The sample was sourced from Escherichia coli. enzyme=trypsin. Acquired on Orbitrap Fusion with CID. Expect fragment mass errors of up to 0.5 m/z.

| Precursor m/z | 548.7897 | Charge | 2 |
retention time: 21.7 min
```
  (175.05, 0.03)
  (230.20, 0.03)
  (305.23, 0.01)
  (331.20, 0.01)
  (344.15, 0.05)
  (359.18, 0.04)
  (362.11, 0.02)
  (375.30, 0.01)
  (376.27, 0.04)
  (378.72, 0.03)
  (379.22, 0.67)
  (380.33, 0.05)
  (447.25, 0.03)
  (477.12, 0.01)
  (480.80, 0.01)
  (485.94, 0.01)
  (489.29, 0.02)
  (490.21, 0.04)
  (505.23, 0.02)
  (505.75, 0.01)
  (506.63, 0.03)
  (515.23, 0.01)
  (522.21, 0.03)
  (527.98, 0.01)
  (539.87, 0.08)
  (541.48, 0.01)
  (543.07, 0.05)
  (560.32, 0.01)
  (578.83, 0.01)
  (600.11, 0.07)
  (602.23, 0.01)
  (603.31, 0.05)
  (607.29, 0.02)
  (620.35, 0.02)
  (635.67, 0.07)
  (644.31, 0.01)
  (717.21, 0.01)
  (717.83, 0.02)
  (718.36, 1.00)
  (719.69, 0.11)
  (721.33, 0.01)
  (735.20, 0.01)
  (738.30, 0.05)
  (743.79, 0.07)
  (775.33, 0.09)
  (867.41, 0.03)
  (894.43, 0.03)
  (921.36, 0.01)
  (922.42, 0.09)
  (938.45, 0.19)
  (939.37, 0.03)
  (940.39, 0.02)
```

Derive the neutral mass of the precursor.
Multiplying (m/z − 1.00728) by 2 gives a neutral mass of 1095.565 Da.

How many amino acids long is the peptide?
Peptide length = 7 residues.

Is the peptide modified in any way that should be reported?
Yes, the peptide is modified: a TMT 6/10/11-plex tag on the N-terminus.

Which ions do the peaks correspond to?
{"175.05": "y1", "359.18": "b1", "379.22": "y3", "380.33": "y3 isotope", "539.87": "prec-H2O++", "718.36": "b4", "738.30": "y6", "775.33": "b5", "894.43": "a6", "922.42": "b6"}

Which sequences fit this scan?
[TMT6plex]-EMVEGFR - 0.90

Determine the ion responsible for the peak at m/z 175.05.
m/z 175.05 is identified as y1, representing the last residue (R), charge 1+.

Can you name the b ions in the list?
b1, b4, b5 and b6.

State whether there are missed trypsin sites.
It has none.